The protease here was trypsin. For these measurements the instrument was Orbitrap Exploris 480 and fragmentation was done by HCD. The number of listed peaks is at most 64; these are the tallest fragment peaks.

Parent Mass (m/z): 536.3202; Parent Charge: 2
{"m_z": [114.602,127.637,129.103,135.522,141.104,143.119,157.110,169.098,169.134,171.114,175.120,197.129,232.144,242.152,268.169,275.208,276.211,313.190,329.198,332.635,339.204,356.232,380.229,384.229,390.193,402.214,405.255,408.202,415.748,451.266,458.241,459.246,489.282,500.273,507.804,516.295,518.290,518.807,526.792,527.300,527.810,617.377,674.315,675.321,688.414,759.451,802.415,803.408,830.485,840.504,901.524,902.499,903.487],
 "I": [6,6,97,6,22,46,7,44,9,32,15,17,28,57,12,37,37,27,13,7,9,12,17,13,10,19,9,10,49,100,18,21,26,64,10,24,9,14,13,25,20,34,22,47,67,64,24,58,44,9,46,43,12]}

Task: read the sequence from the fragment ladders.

Charge 2+ and m/z 536.3202 put the neutral mass of the precursor at 1070.626 Da.

y series, read from the C-terminus, starting from water plus a proton (19.018):
y1 175.120: +156.102 = R
y2 232.144: +57.024 = G
y4 489.282: +257.138 = a gap, perhaps E + K, or R + T
y5 617.377: +128.095 = K
y6 688.414: +71.037 = A
y7 759.451: +71.037 = A
y8 830.485: +71.034 = A
y9 901.524: +71.039 = A
From: last y ion; to: whole peptide (MH+); difference: 170.11 = a gap, perhaps A + V, or G + L/I

b ladder as read from the N-terminus, with a proton (1.007) as the base:
b2 171.114: +170.107 = a gap, perhaps A + V, or G + L/I
b3 242.152: +71.038 = A
b4 313.190: +71.038 = A
b5 384.229: +71.039 = A
b 840.504: +456.275 = a gap (residues unknown)
(MH+ - H2O) less the final b ion: 213.12 = a gap, perhaps G + R, or N + V

Reading, N- to C-terminus: [170.107 Da]AAAAK[257.138 Da]GR (unresolved stretches are given as masses).

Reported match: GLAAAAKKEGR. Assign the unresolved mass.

- GL: calculated 170.106, observed 170.107
- KE: calculated 257.138, observed 257.138
Total: 1070.620 Da calculated, 1070.626 Da from the precursor.

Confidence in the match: 0.99
Peak annotations:
a2	143.12
y1-H2O	157.11
b2	171.11
y1	175.12
y2	232.14
b3	242.15
b4	313.19
b8++	356.23
y7++	380.23
b5	384.23
y8++	415.75
y9++	451.27
y4	489.28
y10++	507.80
p-NH3++	527.81
y5	617.38
y6	688.41
y7	759.45
y8	830.49
b9	840.50
y9	901.52
Likely also present: APVKTDEGPR, 2+, precursor 535.29. Ions: b2 169.10, b3 268.17, y3 329.20, y4 458.24, y6 674.32, y7 802.42